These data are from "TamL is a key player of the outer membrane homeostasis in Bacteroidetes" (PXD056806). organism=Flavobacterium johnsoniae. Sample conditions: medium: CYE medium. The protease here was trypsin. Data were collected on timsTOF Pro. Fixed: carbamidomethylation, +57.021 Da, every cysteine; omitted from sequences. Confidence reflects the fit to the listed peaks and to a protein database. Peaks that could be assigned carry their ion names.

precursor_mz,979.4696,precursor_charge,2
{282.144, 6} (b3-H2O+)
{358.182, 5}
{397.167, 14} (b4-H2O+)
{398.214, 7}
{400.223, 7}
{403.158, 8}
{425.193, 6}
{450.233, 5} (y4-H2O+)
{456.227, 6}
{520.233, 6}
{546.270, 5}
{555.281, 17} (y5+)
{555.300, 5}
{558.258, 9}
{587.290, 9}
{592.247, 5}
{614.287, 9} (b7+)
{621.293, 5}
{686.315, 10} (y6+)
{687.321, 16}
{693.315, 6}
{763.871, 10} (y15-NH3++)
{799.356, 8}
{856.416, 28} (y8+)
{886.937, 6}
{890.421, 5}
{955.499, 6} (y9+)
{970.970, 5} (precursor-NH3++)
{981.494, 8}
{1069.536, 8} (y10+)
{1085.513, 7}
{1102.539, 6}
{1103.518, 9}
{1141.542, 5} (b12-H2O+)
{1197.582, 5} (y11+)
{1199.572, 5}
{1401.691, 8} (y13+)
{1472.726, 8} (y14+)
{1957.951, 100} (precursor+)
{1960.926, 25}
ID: EGLDAAGFQNVGIMSYSAK - almost certain
PTMs: none | Calculated monoisotopic mass: 1956.9251 Da | Matched intensity: 57% | Bonds covered: 9 of 18 | Source protein: Delta-aminolevulinic acid dehydratase (SAMN05444388_108133, A0A1M5RFL4) | Position in protein: 178-196 | Taxon: Flavobacterium johnsoniae | Residues the ladder does not order: E1-A5, G12-I13, S15-K19